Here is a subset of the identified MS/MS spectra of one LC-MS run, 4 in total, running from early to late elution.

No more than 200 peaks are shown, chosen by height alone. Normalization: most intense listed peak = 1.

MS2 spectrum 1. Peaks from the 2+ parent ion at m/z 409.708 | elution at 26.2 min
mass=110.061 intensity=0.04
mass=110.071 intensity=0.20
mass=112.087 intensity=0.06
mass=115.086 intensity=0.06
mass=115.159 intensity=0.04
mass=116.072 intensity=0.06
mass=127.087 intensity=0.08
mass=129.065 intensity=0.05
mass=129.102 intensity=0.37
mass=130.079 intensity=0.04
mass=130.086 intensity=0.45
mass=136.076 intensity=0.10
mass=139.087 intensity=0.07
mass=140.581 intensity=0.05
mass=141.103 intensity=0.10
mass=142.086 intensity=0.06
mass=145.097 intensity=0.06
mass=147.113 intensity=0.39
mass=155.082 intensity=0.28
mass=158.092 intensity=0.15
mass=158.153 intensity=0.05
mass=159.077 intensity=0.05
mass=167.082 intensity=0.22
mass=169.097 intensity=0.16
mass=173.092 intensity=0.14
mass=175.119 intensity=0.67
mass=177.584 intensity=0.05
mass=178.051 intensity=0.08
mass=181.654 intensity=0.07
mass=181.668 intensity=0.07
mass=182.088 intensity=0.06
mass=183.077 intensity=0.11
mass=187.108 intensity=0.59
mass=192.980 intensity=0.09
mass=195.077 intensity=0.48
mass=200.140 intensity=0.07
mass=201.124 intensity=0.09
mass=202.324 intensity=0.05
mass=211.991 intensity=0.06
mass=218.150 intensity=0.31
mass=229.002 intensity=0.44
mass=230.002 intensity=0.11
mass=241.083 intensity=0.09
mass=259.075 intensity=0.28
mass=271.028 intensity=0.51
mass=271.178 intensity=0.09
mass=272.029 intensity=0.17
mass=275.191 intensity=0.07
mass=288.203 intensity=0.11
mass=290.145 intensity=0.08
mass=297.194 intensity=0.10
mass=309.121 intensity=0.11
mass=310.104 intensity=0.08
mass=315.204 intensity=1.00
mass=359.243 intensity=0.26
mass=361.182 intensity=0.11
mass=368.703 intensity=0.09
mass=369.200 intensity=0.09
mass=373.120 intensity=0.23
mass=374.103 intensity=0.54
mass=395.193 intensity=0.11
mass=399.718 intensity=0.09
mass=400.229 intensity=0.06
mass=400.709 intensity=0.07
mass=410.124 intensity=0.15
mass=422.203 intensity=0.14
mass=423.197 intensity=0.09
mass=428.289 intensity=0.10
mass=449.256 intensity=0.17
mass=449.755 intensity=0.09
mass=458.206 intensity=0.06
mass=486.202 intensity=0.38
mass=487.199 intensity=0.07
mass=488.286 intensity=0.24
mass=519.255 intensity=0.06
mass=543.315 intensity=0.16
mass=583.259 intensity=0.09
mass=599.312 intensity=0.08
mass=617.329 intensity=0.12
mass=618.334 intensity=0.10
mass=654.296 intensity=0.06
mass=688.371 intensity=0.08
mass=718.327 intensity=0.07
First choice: QM[+15.9949]DLPAK (confidence 99%)
Assigned peaks: 129.102 -> y1-18, 130.086 -> y1-17, 147.113 -> y1, 200.140 -> y2-18, 201.124 -> y2-17, 218.150 -> y2, 259.075 -> b2-17, 297.194 -> y3-18, 315.204 -> y3, 373.120 -> b3-18, 374.103 -> b3-17, 400.709 -> precursor-18^2, 428.289 -> y4, 486.202 -> b4-18, 543.315 -> y5, 583.259 -> b5-18, 654.296 -> b6-18

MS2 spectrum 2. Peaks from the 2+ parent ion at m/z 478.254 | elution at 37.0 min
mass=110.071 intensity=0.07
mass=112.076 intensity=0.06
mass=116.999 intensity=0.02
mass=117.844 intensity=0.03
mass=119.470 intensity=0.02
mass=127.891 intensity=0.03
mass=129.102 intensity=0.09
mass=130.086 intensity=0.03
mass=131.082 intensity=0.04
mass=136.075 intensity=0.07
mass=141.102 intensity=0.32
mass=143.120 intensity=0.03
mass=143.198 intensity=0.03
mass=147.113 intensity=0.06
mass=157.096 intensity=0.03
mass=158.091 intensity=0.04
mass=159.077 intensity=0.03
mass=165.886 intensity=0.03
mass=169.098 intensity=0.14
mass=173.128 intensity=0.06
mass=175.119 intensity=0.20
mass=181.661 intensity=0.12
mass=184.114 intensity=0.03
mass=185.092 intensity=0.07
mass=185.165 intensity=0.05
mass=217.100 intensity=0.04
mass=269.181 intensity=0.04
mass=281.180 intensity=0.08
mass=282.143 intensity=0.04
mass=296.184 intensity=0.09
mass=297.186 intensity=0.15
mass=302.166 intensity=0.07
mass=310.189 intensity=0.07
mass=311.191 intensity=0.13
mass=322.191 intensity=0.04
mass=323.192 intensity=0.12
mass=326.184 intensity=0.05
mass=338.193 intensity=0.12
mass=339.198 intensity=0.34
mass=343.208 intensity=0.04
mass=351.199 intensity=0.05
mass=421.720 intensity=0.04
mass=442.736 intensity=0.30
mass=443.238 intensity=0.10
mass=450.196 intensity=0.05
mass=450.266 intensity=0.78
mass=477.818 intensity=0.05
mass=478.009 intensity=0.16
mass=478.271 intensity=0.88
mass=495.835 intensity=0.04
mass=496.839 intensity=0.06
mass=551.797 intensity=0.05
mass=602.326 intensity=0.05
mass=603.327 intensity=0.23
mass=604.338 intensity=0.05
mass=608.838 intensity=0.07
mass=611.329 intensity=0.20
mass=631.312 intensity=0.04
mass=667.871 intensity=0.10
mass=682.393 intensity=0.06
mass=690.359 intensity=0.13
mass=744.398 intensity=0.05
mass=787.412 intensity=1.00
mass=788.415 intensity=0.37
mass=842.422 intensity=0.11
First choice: APPSPYPAR (confidence 99%)
Assigned peaks: 136.075 -> imm(Y), 141.102 -> a2, 158.091 -> y1-17, 169.098 -> b2, 175.119 -> y1, 282.143 -> int. PPS, 302.166 -> y5^2, 326.184 -> y3-17, 343.208 -> y3, 442.736 -> y8^2, 443.238 -> y8^2 13C, 603.327 -> y5, 690.359 -> y6, 787.412 -> y7, 788.415 -> y7 13C

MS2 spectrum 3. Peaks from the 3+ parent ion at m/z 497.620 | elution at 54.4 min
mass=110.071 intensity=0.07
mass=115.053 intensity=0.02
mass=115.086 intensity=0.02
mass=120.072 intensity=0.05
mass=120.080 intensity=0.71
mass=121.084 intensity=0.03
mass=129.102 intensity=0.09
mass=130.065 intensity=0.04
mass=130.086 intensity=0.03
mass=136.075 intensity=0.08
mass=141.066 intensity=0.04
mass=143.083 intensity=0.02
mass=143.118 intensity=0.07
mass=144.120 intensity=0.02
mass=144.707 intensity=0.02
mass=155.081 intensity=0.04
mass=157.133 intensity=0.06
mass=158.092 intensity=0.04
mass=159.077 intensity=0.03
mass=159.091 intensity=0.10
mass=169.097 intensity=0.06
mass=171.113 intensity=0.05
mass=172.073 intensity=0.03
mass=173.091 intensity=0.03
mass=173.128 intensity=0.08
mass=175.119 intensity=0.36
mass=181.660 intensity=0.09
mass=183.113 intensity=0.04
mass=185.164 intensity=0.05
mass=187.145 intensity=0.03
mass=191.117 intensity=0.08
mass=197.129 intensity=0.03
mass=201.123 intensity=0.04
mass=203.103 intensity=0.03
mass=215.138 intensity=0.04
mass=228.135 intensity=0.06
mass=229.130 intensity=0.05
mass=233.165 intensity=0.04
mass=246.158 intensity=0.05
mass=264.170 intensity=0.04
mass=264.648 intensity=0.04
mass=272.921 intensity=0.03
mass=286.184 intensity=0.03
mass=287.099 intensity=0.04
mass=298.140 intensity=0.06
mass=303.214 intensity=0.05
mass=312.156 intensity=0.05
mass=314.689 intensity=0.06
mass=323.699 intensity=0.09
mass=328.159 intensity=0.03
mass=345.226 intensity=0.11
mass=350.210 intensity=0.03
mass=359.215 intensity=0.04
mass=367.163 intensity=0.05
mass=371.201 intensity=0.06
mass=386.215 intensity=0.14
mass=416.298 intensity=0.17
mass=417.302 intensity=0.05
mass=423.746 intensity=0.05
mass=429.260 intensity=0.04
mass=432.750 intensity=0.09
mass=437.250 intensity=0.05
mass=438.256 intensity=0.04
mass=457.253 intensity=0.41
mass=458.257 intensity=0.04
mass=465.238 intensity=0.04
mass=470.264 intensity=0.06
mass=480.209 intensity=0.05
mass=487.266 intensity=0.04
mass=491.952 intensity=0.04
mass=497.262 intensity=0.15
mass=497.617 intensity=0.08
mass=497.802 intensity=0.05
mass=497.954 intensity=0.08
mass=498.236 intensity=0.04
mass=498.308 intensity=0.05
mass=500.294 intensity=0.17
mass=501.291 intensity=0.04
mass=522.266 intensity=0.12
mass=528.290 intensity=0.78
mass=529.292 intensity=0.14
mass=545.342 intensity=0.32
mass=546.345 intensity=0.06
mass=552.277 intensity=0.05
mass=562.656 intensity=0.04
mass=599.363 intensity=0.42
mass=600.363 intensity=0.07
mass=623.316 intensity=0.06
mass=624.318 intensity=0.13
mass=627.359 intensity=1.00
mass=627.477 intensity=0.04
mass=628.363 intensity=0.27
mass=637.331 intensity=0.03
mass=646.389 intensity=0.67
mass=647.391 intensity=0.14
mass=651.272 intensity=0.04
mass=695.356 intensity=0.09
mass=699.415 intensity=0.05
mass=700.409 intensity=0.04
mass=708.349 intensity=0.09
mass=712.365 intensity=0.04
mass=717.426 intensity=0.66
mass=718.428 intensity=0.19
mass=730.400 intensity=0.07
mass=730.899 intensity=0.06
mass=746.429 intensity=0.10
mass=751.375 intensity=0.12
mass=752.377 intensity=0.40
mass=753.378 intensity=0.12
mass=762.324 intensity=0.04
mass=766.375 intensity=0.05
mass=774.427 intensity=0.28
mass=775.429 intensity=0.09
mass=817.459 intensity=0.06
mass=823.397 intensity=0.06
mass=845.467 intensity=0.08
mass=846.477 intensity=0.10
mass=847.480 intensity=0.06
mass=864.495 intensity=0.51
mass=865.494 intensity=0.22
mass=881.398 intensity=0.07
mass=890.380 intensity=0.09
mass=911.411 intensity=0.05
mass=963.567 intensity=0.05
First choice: RTQAAVFATELKR (confidence 99%)
Assigned peaks: 115.086 -> int. AA-28, 120.080 -> imm(F), 121.084 -> imm(F) 13C, 143.083 -> int. AA, 143.118 -> int. AV-28, 155.081 -> int. AT-18, 158.092 -> y1-17, 171.113 -> int. AV, 173.091 -> int. AT, 175.119 -> y1, 229.130 -> b4^2, 264.170 -> y4-18^2, 264.648 -> b5^2, 303.214 -> y2, 314.689 -> y5-18^2, 323.699 -> y5^2, 350.210 -> y6-18^2, 359.215 -> y6^2, 386.215 -> b3, 416.298 -> y3, 417.302 -> y3 13C, 423.746 -> y7-18^2, 429.260 -> a4, 432.750 -> y7^2, 457.253 -> b4, 458.257 -> b4 13C, 497.617 -> precursor^3, 497.954 -> precursor^3 13C, 500.294 -> a5, 528.290 -> b5, 529.292 -> b5 13C, 545.342 -> y4, 546.345 -> y4 13C, 599.363 -> a6, 600.363 -> a6 13C, 627.359 -> b6, 628.363 -> b6 13C, 646.389 -> y5, 647.391 -> y5 13C, 699.415 -> y6-18, 717.426 -> y6, 718.428 -> y6 13C, 746.429 -> a7, 774.427 -> b7, 775.429 -> b7 13C, 845.467 -> b8, 846.477 -> y7-18, 847.480 -> y7-18 13C, 864.495 -> y7, 865.494 -> y7 13C, 963.567 -> y8

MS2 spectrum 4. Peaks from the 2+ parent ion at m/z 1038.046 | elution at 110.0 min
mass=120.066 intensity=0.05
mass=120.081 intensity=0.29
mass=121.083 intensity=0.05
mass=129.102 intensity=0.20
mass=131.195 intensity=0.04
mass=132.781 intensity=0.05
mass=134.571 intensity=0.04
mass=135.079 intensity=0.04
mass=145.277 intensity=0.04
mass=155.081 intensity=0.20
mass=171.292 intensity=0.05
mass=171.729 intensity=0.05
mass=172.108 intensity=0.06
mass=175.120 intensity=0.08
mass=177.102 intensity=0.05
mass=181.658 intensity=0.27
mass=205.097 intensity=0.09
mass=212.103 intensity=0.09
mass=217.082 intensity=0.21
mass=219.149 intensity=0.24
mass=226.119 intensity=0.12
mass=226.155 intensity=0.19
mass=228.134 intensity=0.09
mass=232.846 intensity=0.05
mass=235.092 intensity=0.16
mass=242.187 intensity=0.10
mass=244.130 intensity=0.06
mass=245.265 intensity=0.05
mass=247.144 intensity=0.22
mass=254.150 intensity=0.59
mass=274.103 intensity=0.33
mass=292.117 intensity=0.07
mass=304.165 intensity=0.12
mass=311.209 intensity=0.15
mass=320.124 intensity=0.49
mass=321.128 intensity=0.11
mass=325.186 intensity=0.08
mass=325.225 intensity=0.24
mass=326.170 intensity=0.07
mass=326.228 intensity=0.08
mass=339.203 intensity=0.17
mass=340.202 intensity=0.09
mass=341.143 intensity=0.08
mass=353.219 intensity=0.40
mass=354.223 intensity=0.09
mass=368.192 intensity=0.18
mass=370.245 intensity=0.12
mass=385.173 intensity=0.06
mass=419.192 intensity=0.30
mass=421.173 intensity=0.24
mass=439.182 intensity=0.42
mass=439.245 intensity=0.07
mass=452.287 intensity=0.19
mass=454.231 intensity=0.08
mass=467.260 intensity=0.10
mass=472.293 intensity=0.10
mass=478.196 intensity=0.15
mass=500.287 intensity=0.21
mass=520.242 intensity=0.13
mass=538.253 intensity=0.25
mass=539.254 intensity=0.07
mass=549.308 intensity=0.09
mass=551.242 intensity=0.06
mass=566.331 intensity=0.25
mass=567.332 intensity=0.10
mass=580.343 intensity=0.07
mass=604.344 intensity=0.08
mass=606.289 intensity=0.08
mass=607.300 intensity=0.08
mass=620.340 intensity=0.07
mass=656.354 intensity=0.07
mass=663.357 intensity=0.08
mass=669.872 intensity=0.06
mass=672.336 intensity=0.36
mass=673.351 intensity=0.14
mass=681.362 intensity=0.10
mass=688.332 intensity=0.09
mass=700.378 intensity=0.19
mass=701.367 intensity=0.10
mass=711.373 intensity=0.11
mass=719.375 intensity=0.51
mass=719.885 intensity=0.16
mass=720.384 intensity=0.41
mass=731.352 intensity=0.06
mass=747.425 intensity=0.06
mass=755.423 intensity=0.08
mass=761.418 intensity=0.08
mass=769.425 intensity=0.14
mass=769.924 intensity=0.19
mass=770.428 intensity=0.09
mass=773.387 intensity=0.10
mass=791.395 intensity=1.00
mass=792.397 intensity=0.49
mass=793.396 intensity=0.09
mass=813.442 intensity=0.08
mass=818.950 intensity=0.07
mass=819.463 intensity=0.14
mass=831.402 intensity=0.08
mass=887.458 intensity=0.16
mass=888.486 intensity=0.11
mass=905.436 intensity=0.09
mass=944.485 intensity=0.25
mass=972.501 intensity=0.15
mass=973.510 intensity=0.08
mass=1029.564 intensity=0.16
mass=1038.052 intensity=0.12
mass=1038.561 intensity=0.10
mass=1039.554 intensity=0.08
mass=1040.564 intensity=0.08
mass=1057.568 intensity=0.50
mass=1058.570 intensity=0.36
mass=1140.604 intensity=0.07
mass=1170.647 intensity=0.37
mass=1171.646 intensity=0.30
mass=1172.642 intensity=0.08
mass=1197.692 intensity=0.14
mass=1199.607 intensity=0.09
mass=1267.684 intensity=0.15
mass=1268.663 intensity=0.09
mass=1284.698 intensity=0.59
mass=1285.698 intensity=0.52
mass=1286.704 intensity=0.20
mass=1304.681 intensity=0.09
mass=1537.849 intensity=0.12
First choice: IKQSFDPAGILNPGVVFGDT (confidence 99%)
Assigned peaks: 120.066 -> y1, 120.081 -> imm(F), 121.083 -> imm(F) 13C, 155.081 -> int. PG, 177.102 -> int. FG-28, 205.097 -> int. FG, 212.103 -> int. NP, 217.082 -> y2-18, 219.149 -> int. VF-28, 226.119 -> int. PAG, 228.134 -> int. LN, 235.092 -> y2, 242.187 -> b2, 247.144 -> int. VF, 254.150 -> int. PGV, 274.103 -> y3-18, 292.117 -> y3, 304.165 -> int. VFG, 320.124 -> int. FGD, 321.128 -> int. FGD 13C, 325.186 -> int. LNP, 339.203 -> int. PAGI, 353.219 -> b3-17, 354.223 -> b3-17 13C, 368.192 -> int. NPGV, 370.245 -> b3, 419.192 -> int. VFGD, 421.173 -> y4-18, 439.182 -> y4, 452.287 -> int. PAGIL, 478.196 -> int. QSFD, 500.287 -> int. PGVVF, 520.242 -> y5-18, 538.253 -> y5, 539.254 -> y5 13C, 566.331 -> int. PAGILN, 567.332 -> int. PAGILN 13C, 604.344 -> b5, 701.367 -> b6-18, 711.373 -> b14-17^2, 719.375 -> b6, 720.384 -> b6 13C, 769.425 -> b15^2, 769.924 -> b15^2 13C, 770.428 -> b15^2 13C2, 773.387 -> y8-18, 791.395 -> y8, 792.397 -> y8 13C, 793.396 -> y8 13C2, 818.950 -> b16^2, 887.458 -> b8, 905.436 -> y9, 944.485 -> b9, 972.501 -> y19-18^2, 1038.052 -> precursor^2, 1038.561 -> precursor^2 13C, 1057.568 -> b10, 1058.570 -> b10 13C, 1170.647 -> b11, 1171.646 -> b11 13C, 1172.642 -> b11 13C2, 1267.684 -> b12-17, 1284.698 -> b12, 1285.698 -> b12 13C, 1286.704 -> b12 13C2, 1537.849 -> b15

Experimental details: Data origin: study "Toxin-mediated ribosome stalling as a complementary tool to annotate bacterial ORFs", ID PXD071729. Origin (species): Mycobacterium tuberculosis H37Rv. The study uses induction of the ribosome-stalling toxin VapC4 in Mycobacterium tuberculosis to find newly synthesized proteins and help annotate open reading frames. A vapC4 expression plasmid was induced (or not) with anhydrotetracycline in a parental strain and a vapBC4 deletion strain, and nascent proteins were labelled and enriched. Protease: trypsin. The data come from Orbitrap Eclipse.